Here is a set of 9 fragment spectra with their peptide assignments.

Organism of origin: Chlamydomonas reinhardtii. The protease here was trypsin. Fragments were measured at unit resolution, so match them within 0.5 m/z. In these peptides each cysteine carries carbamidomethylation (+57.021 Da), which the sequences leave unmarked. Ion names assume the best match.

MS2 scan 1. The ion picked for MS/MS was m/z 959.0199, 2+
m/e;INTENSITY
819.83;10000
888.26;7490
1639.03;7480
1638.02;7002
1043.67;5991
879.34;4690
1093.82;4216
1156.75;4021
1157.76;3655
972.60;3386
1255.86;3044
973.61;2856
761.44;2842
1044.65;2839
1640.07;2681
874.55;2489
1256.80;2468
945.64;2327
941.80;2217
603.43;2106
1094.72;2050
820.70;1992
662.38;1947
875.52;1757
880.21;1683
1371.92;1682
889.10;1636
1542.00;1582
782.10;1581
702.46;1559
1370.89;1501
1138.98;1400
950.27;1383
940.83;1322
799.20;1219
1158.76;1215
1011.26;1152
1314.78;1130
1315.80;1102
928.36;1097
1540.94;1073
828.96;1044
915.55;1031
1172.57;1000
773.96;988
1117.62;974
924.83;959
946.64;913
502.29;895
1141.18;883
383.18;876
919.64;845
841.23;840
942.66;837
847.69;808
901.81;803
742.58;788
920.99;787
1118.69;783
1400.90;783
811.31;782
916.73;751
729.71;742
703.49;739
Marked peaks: y5 = 502.29; y6 = 603.43; y7 = 702.46; y9 = 915.55; y10 = 972.60; y11 = 1043.67; y12 = 1156.75; y13 = 1255.86; y14 = 1370.89; y15^2 = 742.58; y16 = 1540.94; y17 = 1638.02; y17^2 = 819.83; y18^2 = 888.26; b7 = 662.38; b8 = 761.44; b9 = 874.55; b10 = 945.64; b14 = 1314.78; precursor-H2O^2 = 950.27; y7 isotope = 703.49; b9 isotope = 875.52; y9 isotope = 916.73; b10 isotope = 946.64; y11 isotope = 1044.65; y12 isotope = 1157.76; y13 isotope = 1256.80; b14 isotope = 1315.80; y17 isotope = 1639.03
Best match: AAHPGLDVIAGNVVTGAQAR
Confidence in the match: 99%
Close rivals: none
Modified residues: none
Calculated mass: 1916.0228 Da
Share of listed intensity explained: 62%
Backbone bonds with an ion: 13 of 19
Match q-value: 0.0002
Source protein: Inosine-5'-monophosphate dehydrogenase (CHLRE_14g614300v5, A8JAP7)

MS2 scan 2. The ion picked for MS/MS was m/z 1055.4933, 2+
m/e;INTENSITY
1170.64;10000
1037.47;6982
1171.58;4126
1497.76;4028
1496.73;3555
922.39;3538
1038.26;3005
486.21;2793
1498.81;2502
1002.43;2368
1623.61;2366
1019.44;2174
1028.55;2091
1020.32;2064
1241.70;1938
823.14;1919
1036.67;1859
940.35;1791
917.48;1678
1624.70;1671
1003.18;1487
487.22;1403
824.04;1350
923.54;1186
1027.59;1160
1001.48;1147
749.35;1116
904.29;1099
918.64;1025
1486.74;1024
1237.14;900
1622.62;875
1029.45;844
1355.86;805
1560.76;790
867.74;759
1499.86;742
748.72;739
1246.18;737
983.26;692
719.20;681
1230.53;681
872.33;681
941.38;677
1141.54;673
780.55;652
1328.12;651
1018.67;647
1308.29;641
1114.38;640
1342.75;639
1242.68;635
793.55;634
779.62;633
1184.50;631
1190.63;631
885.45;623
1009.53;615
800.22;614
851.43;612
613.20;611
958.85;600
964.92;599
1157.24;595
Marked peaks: y8 = 917.48; y11 = 1170.64; y12 = 1241.70; y13 = 1342.75; y15 = 1486.74; b9 = 940.35; b10 = 1037.47; y4-H2O = 486.21; b8-H2O = 851.43; b9-H2O = 922.39; b10-H2O = 1019.44; a10 = 1009.53; y8 isotope = 918.64; b9-H2O isotope = 923.54; b9 isotope = 941.38; y11 isotope = 1171.58; y12 isotope = 1242.68
Best match: MFESESGTAPGVNLDAITDR
Confidence in the match: 90%
Close rivals: none
Modified residues: none
Calculated mass: 2108.9684 Da
Share of listed intensity explained: 42%
Backbone bonds with an ion: 6 of 19
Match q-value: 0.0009
Source protein: CTLH domain-containing protein (CHLRE_01g029050v5, A8HQD2)

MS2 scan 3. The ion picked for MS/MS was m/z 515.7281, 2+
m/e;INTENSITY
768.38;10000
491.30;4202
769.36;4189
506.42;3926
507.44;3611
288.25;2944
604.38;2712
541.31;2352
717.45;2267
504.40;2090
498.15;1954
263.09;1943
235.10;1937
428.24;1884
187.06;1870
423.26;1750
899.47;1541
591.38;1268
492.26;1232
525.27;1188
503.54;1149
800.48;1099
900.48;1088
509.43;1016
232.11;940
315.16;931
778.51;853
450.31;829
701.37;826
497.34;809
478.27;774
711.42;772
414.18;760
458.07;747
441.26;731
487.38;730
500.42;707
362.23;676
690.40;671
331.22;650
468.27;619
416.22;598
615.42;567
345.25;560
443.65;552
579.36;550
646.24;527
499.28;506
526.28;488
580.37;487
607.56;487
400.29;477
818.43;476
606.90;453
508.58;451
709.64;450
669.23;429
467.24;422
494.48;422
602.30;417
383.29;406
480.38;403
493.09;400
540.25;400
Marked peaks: y3 = 362.23; y4 = 525.27; y5 = 711.42; y6 = 768.38; y7 = 899.47; y7^2 = 450.31; b2 = 263.09; b5 = 669.23; y3-NH3 = 345.25; a2 = 235.10; precursor-H2O^2 = 506.42; y4 isotope = 526.28; y6 isotope = 769.36; y7 isotope = 900.48
Best match: MMGWYSQK
Confidence in the match: 99%
Close rivals: none
Modified residues: none
Calculated mass: 1029.4412 Da
Share of listed intensity explained: 36%
Backbone bonds with an ion: 5 of 7
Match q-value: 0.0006
Source protein: GYF domain-containing protein (CHLRE_09g396326v5, A0A2K3DEK7)

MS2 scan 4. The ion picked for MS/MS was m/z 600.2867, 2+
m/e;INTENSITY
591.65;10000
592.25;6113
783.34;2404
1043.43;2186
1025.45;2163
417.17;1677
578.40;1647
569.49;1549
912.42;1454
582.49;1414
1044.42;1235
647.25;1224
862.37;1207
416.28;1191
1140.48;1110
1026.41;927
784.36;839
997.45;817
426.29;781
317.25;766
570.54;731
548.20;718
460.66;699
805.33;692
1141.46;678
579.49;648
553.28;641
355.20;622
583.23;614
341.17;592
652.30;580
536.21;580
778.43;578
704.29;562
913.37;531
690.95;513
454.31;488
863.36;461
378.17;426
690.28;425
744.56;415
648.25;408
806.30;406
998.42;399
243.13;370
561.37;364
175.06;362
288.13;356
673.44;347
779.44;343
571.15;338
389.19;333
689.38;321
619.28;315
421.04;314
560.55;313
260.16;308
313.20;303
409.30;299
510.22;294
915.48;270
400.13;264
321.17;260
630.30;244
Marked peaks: y1 = 175.06; y5 = 553.28; y6 = 652.30; y7 = 783.34; y8 = 912.42; y9 = 1043.43; b2 = 288.13; b3 = 417.17; b4 = 548.20; b5 = 647.25; b6 = 704.29; b7 = 805.33; b8 = 862.37; b9 = 1025.45; y2-NH3 = 321.17; y3-NH3 = 378.17; y5-NH3 = 536.21; b3-NH3 = 400.13; b5-NH3 = 630.30; a2 = 260.16; a3 = 389.19; a5 = 619.28; a9 = 997.45; precursor-H2O^2 = 591.65; precursor-NH3^2 = 592.25; b5 isotope = 648.25; y7 isotope = 784.36; b7 isotope = 806.30; b8 isotope = 863.36; y8 isotope = 913.37; y9 isotope = 1044.42
Best match: RMEMVGTGYR
Confidence in the match: 99%
Close rivals: none
Modified residues: none
Calculated mass: 1198.5587 Da
Share of listed intensity explained: 66%
Backbone bonds with an ion: 9 of 9
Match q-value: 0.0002
Source protein: Large ribosomal subunit protein uL6 alpha-beta domain-containing protein (CHLRE_09g415950v5, A8J503)

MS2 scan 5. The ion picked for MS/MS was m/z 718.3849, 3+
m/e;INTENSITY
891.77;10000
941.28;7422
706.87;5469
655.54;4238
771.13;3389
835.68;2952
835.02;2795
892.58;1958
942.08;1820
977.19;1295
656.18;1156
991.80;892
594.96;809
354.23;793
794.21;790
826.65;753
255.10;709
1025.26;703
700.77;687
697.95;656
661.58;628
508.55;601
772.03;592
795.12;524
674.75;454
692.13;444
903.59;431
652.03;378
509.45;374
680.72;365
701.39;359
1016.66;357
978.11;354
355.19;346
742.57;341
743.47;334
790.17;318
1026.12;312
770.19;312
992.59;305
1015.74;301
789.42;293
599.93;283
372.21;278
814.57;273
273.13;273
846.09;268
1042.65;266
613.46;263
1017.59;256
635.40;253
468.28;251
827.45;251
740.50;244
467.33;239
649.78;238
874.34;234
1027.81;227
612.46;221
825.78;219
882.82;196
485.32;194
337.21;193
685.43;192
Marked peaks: y5 = 612.46; y7 = 814.57; y9 = 1042.65; y11^2 = 599.93; y12^2 = 635.40; y14^2 = 742.57; y15^2 = 771.13; y16^2 = 835.02; y17^2 = 891.77; y17^3 = 594.96; y18^2 = 941.28; y19^2 = 991.80; b3 = 273.13; b5 = 485.32; b6 = 613.46; y19-H2O^3 = 655.54; b3-H2O = 255.10; b5-NH3 = 468.28
Best match: NGTVIQGTIAGVDIAMNTHLK
Confidence in the match: 99%
Close rivals: none
Modified residues: none
Calculated mass: 2152.1310 Da
Share of listed intensity explained: 52%
Backbone bonds with an ion: 11 of 20
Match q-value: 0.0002
Source protein: Small nuclear ribonucleoprotein Sm D1 (CHLRE_16g665400v5, A0A2K3CTT9)

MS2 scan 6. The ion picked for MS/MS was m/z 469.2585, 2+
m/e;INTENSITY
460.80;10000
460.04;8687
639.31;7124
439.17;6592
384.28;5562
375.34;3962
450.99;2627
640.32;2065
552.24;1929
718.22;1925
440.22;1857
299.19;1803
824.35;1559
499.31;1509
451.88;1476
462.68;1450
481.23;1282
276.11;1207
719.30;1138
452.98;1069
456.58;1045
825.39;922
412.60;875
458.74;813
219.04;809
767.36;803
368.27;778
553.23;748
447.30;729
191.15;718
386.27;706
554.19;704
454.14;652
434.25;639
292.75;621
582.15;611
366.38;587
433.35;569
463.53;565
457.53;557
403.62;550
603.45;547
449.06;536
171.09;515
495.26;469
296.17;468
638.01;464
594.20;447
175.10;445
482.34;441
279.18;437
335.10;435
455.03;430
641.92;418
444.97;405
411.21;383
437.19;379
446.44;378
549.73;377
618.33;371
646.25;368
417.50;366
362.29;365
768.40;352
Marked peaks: y1 = 175.10; y2 = 276.11; y3 = 439.17; y4 = 552.24; y5 = 639.31; y6 = 767.36; y6^2 = 384.28; y7 = 824.35; y7^2 = 412.60; b2 = 171.09; b3 = 299.19; b4 = 386.27; b5 = 499.31; y6-H2O^2 = 375.34; b5-H2O = 481.23; precursor-H2O^2 = 460.04; y3 isotope = 440.22; y4 isotope = 553.23; y5 isotope = 640.32; y6 isotope = 768.40; y7 isotope = 825.39
Best match: LGQSIYTR
Confidence in the match: 99%
Close rivals: none
Modified residues: none
Calculated mass: 936.5029 Da
Share of listed intensity explained: 56%
Backbone bonds with an ion: 7 of 7
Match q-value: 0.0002
Source protein: WSC domain-containing protein (CHLRE_04g222402v5, A0A2K3DUC6)

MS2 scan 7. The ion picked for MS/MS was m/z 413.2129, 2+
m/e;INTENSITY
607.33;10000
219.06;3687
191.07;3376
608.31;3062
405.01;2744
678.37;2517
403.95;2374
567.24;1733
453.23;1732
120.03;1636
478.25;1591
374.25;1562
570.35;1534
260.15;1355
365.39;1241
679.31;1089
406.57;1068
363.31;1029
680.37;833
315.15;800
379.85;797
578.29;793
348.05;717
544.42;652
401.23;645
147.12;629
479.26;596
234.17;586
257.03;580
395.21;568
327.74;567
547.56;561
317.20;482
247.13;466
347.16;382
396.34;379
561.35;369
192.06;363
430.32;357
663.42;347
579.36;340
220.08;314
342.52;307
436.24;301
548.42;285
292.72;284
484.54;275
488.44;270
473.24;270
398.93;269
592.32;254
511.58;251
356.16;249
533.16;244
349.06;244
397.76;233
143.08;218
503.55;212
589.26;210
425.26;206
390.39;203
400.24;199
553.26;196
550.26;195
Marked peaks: y1 = 147.12; y2 = 234.17; y3 = 347.16; y4 = 478.25; y5 = 607.33; y6 = 678.37; b2 = 219.06; b3 = 348.05; b5 = 592.32; b6 = 679.31; y5-H2O = 589.26; a2 = 191.07; y5 isotope = 608.31
Best match: FAEMLSK
Confidence in the match: 99%
Close rivals: none
Modified residues: none
Calculated mass: 824.4102 Da
Share of listed intensity explained: 45%
Backbone bonds with an ion: 6 of 6
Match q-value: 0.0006
Source protein: Acyl-coenzyme A oxidase (CHLRE_16g689050v5, A0A2K3CU56)

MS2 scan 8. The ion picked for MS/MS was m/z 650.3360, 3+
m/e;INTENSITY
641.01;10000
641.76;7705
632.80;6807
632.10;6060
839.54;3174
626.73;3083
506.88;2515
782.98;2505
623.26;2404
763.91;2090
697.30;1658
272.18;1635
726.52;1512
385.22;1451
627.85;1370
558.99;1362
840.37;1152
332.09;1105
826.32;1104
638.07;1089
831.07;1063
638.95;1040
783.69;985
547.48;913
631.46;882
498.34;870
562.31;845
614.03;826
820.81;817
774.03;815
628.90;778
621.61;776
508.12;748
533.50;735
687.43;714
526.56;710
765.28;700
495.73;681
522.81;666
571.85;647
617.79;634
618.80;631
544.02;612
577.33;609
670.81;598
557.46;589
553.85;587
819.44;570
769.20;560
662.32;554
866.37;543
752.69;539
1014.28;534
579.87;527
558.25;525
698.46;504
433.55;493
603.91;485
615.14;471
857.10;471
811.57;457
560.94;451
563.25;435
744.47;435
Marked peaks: y2 = 272.18; y3 = 385.22; y4 = 498.34; y6 = 697.30; y7 = 826.32; y9^2 = 522.81; y10^2 = 579.87; b10^2 = 562.31; b11^2 = 626.73; b13^2 = 726.52; b14^2 = 782.98; b15^2 = 839.54; b14-H2O^2 = 774.03; y6 isotope = 698.46
Best match: TLVHNPENM(ox)AEAQLLPR
Confidence in the match: 99%
Close rivals: none
Modified residues: oxidation on M9
Calculated mass: 1947.9836 Da
Share of listed intensity explained: 23%
Backbone bonds with an ion: 7 of 16
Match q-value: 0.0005
Source protein: Uncharacterized protein (CHLRE_06g307750v5, A8IMR9)

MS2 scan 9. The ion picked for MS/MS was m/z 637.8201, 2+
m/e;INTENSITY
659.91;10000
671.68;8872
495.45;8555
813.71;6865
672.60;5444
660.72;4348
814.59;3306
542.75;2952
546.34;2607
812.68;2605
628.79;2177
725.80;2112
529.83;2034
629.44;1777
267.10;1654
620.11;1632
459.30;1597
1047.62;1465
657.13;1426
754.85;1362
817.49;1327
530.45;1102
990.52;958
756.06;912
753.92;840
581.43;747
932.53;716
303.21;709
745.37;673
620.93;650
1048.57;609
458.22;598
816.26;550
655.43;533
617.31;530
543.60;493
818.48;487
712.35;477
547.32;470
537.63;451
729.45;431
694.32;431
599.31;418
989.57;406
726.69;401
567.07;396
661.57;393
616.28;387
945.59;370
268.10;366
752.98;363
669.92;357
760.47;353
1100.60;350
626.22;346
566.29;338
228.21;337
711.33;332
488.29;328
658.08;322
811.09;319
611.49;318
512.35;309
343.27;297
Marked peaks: y2 = 303.21; y4 = 459.30; y5 = 546.34; y7 = 760.47; y8 = 817.49; y9 = 932.53; y10 = 1047.62; y11^2 = 581.43; b2 = 228.21; b3 = 343.27; b4 = 458.22; b6 = 616.28; b7 = 729.45; b8 = 816.26; b11 = 1100.60; b6-NH3 = 599.31; b7-H2O = 711.33; b7-NH3 = 712.35; precursor-H2O^2 = 628.79; y5 isotope = 547.32; y8 isotope = 818.48; y10 isotope = 1048.57
Best match: LNDDGTLSGVQR
Confidence in the match: 90%
Close rivals: none
Modified residues: none
Calculated mass: 1273.6262 Da
Share of listed intensity explained: 18%
Backbone bonds with an ion: 10 of 11
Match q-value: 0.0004
Source protein: Uncharacterized protein (CHLRE_10g458950v5, A0A2K3DBQ9)